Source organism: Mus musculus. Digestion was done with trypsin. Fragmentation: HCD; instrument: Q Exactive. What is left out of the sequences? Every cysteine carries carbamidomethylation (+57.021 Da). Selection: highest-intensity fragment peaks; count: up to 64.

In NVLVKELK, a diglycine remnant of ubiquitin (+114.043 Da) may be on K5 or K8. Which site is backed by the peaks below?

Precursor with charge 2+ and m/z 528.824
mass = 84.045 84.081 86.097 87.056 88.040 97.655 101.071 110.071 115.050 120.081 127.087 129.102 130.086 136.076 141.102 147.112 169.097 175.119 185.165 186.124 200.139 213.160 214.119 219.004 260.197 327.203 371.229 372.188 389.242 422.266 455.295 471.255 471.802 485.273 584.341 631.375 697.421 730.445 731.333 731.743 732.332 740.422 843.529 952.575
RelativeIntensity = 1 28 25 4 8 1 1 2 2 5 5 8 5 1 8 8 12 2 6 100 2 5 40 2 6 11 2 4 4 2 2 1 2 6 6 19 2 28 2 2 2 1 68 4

Modified at K5: NVLVK(+114.04)ELK. The signal assigned to y1 at 147.112, y2 at 260.197 and y3 at 389.242 is compatible with K5 and not with K8.

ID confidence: 0.99
Identified fragments:
m/z 186.124: a2
m/z 843.529: y6
m/z 214.119: b2
m/z 730.445: y5
m/z 84.081: K-NH3 immonium
m/z 86.097: L/I immonium
m/z 631.375: y4
m/z 327.203: b3
m/z 147.112: y1
m/z 129.102: y1-H2O
m/z 584.341: internal LVK(+114.04)E
m/z 185.165: internal VL-CO
m/z 260.197: y2
m/z 485.273: internal K(+114.04)EL
m/z 213.160: internal VL
m/z 130.086: y1-NH3
m/z 389.242: y3
m/z 87.056: a1
m/z 372.188: internal K(+114.04)E
m/z 455.295: internal LVK(+114.04)
m/z 371.229: y3-H2O
m/z 422.266: y6++
m/z 471.802: y7++
m/z 84.045: E-H2O immonium
m/z 471.255: internal VK(+114.04)E